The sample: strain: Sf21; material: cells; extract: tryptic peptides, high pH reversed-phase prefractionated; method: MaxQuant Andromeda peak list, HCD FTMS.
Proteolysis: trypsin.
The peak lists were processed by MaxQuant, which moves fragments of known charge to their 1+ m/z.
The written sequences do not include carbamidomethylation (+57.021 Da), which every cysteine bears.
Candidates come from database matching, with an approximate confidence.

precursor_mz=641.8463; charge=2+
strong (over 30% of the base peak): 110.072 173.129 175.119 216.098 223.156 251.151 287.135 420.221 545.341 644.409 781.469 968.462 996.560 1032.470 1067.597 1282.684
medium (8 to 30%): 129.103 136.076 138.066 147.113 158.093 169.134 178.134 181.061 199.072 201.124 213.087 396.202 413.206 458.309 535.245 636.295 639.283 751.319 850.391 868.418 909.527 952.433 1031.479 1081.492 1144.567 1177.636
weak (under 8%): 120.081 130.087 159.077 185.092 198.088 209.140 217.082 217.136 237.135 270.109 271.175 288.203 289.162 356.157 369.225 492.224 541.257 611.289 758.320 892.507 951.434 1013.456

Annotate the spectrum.
175.119: y1 +R
288.203: y2 +L
458.309: y4 +GL
545.341: y5 +S
644.409: y6 +V
781.469: y7 +H
909.527: y8 +Q
996.560: y9 +S
1067.597: y10 +A
216.098: b2 +SQ
287.135: b3 +A
639.283: b6 +SQH
158.093: y1-NH3
271.175: y2-NH3
892.507: y8-NH3
1177.636: y11-H2O
198.088: b2-H2O
199.072: b2-NH3
270.109: b3-NH3
356.157: b4-H2O
611.289: a6
1282.684: precursor
159.077: internal AS
209.140: internal HV-CO
237.135: internal HV
110.072: immonium H

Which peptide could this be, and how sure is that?
SQASQHVSGLLR
Reliability: 99%

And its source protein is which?
Transportin-3 (LOC118264968, A0A9R0EH09, Spodoptera frugiperda), residues 529 to 540.